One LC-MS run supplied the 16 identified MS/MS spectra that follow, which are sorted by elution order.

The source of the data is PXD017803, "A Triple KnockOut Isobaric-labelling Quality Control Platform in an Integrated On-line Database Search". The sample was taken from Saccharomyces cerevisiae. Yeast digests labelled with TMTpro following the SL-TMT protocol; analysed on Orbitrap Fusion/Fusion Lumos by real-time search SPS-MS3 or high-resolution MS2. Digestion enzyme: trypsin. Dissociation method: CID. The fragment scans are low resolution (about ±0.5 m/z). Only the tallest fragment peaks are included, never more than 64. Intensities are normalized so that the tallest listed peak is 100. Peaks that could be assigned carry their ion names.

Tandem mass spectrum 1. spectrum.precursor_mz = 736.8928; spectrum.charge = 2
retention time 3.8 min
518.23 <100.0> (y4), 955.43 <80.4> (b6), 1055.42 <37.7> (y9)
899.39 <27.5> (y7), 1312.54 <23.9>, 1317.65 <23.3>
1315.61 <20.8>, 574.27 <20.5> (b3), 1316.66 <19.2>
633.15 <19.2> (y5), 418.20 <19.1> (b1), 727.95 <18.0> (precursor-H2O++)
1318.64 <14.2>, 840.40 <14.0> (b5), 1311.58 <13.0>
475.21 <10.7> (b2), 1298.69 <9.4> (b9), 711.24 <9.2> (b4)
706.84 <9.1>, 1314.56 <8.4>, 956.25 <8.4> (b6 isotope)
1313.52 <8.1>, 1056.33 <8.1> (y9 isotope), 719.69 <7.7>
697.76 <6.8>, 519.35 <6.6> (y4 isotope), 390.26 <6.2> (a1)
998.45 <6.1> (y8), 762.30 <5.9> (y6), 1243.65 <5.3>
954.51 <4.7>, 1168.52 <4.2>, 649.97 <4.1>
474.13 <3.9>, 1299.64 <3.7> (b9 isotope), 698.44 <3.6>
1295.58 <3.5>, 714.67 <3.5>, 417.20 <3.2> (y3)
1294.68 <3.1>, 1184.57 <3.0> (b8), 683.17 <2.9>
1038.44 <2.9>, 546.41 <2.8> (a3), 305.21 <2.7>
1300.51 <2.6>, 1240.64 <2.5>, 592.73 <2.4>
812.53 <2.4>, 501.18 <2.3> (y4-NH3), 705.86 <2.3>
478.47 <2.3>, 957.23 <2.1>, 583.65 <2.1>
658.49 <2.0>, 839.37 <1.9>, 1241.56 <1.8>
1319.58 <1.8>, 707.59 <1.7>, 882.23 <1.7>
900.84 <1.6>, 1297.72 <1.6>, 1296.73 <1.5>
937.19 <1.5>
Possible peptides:
  (itraq8)-LGVHEDTQNR, 99%
Calculated monoisotopic mass: 1471.7686 Da

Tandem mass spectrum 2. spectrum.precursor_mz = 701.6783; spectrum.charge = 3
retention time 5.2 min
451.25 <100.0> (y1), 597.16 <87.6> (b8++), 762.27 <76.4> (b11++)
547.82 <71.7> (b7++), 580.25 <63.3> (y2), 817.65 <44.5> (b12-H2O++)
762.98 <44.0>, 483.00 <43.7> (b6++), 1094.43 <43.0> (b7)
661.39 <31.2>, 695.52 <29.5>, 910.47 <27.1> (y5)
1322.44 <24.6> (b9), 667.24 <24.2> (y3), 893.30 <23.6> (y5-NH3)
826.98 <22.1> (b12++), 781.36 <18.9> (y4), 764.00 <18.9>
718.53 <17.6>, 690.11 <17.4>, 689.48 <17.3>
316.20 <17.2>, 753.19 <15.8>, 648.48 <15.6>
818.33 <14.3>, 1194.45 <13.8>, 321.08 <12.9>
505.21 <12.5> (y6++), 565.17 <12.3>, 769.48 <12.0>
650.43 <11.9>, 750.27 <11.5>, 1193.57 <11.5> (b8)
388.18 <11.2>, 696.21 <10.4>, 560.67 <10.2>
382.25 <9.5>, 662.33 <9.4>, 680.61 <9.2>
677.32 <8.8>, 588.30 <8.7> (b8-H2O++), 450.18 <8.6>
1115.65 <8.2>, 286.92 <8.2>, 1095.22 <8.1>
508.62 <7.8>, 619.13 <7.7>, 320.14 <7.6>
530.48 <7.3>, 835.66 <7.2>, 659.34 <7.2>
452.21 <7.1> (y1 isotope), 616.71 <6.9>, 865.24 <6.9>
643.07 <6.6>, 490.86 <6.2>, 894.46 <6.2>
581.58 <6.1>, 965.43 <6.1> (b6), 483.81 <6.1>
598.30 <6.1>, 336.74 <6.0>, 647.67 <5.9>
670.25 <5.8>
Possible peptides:
  (itraq8)-DTEEDAEVENSEK(itraq8), 99%
Calculated monoisotopic mass: 2102.0113 Da

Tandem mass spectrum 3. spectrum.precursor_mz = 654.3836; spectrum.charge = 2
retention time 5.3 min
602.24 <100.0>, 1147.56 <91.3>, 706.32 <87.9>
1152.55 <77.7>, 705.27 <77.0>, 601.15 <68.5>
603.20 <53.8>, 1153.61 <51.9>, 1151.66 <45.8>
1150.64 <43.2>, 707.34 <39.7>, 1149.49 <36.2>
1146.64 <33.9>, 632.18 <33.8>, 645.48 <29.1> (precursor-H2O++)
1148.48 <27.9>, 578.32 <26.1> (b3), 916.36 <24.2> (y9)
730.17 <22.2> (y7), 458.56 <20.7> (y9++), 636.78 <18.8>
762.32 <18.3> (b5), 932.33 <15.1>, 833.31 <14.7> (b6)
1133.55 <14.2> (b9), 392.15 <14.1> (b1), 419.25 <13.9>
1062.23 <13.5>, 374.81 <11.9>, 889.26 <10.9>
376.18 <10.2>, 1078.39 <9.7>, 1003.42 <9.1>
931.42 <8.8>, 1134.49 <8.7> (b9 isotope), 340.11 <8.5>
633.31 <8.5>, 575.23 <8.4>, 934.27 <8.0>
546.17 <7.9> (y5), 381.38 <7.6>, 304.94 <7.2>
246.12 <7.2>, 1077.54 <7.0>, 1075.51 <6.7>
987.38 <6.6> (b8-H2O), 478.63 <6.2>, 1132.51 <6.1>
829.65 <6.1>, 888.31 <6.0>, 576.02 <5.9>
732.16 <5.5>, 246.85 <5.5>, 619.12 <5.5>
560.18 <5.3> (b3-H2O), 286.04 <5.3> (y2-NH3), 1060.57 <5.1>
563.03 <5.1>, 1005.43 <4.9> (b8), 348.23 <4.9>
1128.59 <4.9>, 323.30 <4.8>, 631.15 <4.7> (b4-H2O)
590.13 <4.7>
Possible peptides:
  (itraq8)-SSVALATAQR, 90%
Calculated monoisotopic mass: 1306.7512 Da

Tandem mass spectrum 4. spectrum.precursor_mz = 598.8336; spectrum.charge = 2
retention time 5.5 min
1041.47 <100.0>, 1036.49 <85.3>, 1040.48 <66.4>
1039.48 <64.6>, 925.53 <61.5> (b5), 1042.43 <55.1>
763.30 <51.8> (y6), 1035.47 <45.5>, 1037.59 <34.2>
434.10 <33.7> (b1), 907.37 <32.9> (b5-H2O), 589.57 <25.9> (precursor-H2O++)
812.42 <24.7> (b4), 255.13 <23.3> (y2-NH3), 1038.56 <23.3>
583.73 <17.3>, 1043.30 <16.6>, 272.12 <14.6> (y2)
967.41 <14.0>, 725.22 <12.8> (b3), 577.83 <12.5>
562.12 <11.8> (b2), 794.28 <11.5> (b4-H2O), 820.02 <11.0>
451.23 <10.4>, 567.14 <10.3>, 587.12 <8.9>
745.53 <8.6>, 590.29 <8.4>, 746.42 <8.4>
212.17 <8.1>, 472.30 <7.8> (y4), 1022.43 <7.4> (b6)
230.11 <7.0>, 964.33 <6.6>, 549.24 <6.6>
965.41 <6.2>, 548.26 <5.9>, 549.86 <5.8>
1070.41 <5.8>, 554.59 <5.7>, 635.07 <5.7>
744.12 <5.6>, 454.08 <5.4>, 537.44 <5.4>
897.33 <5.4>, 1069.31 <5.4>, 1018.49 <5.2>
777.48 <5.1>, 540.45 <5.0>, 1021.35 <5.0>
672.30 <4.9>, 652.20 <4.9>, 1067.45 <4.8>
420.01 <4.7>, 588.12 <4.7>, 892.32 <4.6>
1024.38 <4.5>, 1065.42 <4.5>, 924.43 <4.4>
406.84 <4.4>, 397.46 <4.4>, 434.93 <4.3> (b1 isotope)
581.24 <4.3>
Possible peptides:
  (itraq8)-EQYSIPR, 99%
Calculated monoisotopic mass: 1195.6504 Da

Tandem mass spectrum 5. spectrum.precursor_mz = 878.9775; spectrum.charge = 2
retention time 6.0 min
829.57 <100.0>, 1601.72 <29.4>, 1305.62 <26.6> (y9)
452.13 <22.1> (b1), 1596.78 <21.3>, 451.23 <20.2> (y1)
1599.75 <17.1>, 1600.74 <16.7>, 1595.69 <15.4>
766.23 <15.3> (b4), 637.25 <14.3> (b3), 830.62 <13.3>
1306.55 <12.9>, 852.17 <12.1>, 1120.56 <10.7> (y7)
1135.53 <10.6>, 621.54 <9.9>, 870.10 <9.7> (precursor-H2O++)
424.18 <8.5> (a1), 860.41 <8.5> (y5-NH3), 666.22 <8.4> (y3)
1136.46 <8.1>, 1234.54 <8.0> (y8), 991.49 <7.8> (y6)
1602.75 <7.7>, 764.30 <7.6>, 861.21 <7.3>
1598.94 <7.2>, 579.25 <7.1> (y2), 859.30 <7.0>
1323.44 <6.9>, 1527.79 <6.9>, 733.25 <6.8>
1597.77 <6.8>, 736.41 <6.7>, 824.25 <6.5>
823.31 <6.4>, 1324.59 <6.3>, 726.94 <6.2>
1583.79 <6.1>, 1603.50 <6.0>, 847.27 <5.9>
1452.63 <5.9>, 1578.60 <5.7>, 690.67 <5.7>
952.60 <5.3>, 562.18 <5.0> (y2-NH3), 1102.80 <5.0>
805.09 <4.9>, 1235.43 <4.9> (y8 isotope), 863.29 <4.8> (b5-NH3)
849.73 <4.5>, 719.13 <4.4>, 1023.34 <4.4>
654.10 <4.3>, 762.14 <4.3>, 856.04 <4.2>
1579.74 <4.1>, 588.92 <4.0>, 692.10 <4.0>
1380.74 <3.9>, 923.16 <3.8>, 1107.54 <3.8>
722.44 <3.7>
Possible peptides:
  (itraq8)-FANENPNSQK(itraq8), 99%
Calculated monoisotopic mass: 1755.9365 Da

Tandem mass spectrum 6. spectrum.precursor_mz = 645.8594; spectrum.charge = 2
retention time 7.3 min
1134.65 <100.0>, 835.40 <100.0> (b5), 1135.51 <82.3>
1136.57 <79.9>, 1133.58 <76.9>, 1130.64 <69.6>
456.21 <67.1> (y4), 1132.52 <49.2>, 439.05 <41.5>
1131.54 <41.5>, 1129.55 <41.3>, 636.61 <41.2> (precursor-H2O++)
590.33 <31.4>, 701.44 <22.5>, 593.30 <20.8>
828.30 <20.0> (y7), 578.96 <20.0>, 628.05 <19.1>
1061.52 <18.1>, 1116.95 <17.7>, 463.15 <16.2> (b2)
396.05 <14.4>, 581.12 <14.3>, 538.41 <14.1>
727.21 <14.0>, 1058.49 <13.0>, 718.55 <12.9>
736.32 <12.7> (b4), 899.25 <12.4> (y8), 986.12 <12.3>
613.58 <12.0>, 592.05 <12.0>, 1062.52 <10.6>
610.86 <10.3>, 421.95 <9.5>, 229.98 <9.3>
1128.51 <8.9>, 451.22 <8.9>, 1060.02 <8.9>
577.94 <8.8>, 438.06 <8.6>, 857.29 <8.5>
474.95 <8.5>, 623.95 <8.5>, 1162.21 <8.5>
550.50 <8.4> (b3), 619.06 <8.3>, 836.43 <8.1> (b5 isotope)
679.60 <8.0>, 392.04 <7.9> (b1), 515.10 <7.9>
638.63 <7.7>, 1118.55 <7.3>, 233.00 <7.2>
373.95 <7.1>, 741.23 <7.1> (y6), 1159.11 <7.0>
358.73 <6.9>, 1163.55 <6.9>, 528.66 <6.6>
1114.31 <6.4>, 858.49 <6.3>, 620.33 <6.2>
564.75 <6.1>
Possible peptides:
  (itraq8)-SASWVPPSR, 99%
Calculated monoisotopic mass: 1289.7035 Da

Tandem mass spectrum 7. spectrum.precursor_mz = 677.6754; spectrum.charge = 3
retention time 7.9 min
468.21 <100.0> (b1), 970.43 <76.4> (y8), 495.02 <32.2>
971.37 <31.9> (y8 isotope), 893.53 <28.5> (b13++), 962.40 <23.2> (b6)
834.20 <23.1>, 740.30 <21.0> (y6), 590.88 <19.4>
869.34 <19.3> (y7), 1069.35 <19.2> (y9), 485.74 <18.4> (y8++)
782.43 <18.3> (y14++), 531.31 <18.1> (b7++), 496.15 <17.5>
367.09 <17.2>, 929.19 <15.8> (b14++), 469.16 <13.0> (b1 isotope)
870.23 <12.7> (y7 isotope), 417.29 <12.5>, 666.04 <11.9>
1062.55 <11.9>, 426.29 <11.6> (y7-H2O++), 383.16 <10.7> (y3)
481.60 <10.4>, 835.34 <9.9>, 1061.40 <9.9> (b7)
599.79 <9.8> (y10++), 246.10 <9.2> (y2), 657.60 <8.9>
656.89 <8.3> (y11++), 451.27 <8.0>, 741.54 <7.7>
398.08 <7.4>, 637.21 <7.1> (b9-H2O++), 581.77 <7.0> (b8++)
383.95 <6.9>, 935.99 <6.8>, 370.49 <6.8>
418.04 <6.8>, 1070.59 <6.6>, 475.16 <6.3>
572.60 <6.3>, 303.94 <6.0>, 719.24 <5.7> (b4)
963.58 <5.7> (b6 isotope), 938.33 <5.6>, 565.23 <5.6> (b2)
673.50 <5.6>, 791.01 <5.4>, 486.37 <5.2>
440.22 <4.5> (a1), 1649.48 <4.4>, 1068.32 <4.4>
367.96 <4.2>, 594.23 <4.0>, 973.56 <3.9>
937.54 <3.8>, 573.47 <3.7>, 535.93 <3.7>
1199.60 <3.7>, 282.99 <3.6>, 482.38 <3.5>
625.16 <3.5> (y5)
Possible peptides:
  (itraq8)-YPPGDQVTEDELHAR, 99%
Calculated monoisotopic mass: 2030.0012 Da

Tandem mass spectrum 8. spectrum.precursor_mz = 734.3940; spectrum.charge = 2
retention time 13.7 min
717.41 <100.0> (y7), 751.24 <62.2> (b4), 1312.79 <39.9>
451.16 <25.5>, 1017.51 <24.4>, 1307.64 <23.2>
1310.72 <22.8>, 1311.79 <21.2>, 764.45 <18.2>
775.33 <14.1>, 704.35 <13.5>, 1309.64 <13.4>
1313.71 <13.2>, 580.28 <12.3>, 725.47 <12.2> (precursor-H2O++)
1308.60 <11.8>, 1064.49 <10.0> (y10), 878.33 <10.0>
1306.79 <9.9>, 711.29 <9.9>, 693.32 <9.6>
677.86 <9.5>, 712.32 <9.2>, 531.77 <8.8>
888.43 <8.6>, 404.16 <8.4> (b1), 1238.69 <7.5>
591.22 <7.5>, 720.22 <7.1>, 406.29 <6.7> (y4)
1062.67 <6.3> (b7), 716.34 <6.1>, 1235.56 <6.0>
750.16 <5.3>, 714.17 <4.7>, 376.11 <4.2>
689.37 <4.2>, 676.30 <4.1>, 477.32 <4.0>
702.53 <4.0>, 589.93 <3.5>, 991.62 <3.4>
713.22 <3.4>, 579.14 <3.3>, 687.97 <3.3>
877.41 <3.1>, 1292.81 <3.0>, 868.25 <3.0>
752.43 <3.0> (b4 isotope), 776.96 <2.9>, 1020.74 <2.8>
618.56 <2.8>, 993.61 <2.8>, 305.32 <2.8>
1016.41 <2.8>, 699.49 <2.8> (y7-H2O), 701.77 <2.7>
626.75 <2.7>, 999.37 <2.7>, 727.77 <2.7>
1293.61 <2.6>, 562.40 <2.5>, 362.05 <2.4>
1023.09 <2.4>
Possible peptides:
  (itraq8)-VMTDPLTGSSR, 90%
Calculated monoisotopic mass: 1466.7706 Da

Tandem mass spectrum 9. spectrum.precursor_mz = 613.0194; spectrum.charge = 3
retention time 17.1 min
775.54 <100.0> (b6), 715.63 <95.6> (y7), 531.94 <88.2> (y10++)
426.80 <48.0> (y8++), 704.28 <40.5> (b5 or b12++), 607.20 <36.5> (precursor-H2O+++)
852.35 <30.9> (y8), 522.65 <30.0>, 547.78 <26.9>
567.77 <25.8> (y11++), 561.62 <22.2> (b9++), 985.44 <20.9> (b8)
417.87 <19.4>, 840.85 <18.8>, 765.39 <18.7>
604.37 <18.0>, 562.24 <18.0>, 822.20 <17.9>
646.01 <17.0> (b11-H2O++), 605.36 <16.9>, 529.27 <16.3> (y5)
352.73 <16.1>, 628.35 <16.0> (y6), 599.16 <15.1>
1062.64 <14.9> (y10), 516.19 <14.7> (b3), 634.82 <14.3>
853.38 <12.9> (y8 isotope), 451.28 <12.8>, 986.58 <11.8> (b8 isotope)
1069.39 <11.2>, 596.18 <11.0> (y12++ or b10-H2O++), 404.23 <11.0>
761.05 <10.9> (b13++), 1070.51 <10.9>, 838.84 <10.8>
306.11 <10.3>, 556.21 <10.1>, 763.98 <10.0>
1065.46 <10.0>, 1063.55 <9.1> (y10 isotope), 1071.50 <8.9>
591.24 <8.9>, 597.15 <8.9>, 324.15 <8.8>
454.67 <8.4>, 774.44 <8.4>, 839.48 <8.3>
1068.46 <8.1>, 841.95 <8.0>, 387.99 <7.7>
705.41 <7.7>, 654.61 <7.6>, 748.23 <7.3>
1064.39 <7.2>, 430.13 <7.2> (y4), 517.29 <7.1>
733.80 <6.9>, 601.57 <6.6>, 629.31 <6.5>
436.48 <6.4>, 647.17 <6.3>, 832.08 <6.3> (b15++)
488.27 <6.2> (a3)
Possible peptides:
  (itraq8)-GPGMGAPLHSVVIAAR, 99%
Calculated monoisotopic mass: 1836.0347 Da

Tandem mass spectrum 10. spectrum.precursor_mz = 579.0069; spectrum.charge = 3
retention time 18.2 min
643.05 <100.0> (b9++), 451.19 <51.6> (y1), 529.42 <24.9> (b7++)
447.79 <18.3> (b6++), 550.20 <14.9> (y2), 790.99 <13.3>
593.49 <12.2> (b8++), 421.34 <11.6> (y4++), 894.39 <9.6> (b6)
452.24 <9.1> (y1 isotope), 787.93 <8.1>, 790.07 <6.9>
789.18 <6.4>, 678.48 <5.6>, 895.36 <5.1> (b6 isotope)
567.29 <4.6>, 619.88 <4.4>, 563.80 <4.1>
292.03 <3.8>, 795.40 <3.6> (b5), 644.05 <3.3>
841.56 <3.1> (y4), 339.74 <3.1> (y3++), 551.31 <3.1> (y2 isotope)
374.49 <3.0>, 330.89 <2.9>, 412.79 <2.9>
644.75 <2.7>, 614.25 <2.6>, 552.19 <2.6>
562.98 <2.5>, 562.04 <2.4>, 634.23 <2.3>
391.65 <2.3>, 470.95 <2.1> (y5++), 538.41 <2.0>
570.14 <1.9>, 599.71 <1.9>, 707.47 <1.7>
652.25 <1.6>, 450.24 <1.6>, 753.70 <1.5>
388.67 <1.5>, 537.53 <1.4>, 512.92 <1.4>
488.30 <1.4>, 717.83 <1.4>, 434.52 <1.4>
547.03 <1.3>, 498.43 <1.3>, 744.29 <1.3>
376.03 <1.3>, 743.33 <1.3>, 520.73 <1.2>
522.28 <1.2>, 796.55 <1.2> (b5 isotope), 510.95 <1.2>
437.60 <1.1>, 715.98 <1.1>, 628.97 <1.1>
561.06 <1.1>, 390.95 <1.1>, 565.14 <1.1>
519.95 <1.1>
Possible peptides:
  (itraq8)-GTFGQVYQVK(itraq8), 99%
Calculated monoisotopic mass: 1733.9926 Da

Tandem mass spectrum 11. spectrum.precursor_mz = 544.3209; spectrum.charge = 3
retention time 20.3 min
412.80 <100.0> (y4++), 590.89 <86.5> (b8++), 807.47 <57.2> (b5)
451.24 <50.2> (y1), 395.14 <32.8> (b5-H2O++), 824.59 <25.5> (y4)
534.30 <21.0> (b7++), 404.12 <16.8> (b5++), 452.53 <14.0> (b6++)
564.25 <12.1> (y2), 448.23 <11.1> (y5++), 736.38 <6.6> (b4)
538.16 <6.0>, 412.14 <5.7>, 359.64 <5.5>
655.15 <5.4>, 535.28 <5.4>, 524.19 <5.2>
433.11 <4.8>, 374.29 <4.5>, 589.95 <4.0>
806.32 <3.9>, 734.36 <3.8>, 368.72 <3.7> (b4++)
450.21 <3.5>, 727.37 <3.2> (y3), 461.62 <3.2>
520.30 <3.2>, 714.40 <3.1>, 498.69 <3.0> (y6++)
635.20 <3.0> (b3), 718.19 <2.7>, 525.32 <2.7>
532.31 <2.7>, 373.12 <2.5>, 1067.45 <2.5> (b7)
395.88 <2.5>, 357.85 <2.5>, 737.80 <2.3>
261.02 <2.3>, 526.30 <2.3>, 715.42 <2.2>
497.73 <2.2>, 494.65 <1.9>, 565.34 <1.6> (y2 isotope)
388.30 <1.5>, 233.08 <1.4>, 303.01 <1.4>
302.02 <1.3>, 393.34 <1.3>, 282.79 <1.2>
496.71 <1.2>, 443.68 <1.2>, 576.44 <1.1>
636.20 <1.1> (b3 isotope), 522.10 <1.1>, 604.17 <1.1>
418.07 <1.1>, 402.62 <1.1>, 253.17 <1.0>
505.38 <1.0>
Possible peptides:
  (itraq8)-C(cam)GITAPYLK(itraq8), 99%
Calculated monoisotopic mass: 1629.9374 Da

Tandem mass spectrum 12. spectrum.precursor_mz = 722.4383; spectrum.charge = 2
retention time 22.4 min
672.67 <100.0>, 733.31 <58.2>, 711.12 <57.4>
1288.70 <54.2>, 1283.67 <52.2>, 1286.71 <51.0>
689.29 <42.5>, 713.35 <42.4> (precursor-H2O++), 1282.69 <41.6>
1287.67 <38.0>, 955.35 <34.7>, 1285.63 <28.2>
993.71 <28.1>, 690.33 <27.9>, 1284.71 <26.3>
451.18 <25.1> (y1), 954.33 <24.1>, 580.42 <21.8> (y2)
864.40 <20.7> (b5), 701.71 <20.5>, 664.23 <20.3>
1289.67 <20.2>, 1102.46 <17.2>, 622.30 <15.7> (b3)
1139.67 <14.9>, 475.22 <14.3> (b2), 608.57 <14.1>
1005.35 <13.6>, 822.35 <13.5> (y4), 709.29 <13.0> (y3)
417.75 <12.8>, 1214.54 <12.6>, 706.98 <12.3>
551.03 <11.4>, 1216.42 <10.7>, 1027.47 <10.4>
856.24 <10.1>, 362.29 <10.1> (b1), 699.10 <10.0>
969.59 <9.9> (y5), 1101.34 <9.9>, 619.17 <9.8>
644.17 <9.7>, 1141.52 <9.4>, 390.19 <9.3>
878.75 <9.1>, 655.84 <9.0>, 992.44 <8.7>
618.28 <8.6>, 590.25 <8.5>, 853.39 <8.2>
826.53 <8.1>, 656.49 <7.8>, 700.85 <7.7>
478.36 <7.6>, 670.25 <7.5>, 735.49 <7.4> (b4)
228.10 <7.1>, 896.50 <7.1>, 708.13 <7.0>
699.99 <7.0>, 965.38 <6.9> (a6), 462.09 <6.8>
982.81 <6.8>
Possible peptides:
  (itraq8)-GLFIEEK(itraq8), 90%
Calculated monoisotopic mass: 1442.8594 Da

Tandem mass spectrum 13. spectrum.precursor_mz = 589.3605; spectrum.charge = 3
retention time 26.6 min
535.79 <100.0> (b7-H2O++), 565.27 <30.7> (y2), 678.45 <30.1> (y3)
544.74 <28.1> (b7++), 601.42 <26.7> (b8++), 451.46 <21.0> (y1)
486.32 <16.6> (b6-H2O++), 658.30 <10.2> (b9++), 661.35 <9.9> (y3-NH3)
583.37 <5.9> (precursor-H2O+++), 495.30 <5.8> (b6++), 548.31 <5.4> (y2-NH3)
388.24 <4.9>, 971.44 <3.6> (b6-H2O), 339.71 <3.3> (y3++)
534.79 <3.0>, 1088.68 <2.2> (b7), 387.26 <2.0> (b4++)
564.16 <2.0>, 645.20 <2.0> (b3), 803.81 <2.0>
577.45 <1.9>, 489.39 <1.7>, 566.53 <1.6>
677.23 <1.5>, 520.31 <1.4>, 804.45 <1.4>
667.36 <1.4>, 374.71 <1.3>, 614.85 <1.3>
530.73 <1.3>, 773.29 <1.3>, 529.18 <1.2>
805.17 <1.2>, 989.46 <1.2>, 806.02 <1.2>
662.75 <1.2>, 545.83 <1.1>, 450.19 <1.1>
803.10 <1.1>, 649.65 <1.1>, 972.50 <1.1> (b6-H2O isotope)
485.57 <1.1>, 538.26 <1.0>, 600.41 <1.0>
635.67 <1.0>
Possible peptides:
  (itraq8)-NILQESVLNK(itraq8), 99%
Calculated monoisotopic mass: 1765.0559 Da

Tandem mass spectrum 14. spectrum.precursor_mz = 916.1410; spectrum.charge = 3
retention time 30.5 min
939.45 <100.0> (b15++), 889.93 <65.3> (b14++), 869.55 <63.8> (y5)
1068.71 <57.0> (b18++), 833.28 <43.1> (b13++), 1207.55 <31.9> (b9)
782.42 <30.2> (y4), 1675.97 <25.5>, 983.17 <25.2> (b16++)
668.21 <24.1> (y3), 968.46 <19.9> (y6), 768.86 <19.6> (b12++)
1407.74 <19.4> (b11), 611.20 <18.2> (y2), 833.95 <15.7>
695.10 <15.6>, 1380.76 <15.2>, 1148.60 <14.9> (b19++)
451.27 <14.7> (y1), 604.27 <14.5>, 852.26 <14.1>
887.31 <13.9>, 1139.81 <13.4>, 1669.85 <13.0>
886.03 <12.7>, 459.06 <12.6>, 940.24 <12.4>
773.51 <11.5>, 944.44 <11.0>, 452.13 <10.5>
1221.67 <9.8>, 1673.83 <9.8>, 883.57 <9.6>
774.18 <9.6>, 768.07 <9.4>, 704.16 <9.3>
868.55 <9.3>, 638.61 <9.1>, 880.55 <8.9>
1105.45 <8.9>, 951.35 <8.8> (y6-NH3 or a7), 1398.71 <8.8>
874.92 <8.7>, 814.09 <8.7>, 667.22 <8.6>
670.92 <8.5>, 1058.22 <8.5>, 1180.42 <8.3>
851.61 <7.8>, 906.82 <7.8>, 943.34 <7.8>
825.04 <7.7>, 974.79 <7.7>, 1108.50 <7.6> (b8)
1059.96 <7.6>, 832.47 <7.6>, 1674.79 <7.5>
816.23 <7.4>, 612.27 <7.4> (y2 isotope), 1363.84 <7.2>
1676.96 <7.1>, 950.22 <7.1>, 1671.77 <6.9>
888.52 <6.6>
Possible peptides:
  (itraq8)-DVTTGNSEVSLEEIVSNGC(cam)K(itraq8), 90%
Calculated monoisotopic mass: 2745.3952 Da

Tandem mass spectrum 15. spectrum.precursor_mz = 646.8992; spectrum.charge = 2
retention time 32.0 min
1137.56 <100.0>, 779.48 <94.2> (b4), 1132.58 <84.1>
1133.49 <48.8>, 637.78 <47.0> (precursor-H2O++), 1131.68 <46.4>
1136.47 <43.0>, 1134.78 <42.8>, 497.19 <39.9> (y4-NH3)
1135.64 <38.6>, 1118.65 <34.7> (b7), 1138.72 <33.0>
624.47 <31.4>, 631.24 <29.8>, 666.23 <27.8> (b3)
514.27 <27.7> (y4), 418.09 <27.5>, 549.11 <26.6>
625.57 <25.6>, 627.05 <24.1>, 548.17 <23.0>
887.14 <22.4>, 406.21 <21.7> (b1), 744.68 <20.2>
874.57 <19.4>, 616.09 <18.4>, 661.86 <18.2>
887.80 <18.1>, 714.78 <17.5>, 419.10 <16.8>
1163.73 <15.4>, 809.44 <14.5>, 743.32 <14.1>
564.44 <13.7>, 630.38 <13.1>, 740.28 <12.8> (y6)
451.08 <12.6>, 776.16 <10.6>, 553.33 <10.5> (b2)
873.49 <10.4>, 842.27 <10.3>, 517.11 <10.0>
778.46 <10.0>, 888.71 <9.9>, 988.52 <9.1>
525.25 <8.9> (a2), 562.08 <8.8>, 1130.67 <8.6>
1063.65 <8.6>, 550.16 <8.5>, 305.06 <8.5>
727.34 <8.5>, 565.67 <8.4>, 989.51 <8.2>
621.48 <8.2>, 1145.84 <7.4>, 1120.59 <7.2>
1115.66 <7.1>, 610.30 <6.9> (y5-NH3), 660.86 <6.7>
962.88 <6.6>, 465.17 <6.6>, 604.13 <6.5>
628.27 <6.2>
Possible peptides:
  (itraq8)-TFILPLER, 99%
Calculated monoisotopic mass: 1291.7807 Da

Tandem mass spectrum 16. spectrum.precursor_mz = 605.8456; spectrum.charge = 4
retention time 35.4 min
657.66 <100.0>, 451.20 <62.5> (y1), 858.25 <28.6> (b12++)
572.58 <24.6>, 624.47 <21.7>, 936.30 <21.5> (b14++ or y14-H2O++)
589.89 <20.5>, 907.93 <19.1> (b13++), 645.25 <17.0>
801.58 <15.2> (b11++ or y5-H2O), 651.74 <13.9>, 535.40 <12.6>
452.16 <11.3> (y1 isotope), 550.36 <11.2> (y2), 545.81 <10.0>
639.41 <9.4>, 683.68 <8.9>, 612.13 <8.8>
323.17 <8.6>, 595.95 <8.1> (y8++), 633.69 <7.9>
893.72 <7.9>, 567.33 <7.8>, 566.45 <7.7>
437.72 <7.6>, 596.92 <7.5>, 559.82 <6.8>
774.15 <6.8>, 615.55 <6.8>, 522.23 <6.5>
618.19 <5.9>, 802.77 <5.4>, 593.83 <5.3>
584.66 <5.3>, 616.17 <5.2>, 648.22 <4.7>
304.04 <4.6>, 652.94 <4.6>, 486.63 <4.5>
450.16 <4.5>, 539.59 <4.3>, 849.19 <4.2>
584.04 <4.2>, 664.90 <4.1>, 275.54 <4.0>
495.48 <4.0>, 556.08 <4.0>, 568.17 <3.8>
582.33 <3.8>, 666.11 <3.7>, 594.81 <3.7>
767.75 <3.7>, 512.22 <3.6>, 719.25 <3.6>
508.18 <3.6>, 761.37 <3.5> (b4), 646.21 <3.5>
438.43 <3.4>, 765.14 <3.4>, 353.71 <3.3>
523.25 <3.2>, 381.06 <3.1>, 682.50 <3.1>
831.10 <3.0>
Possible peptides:
  (itraq8)-VQDNLDQLNQELVGVK(itraq8), 90%
Calculated monoisotopic mass: 2419.3532 Da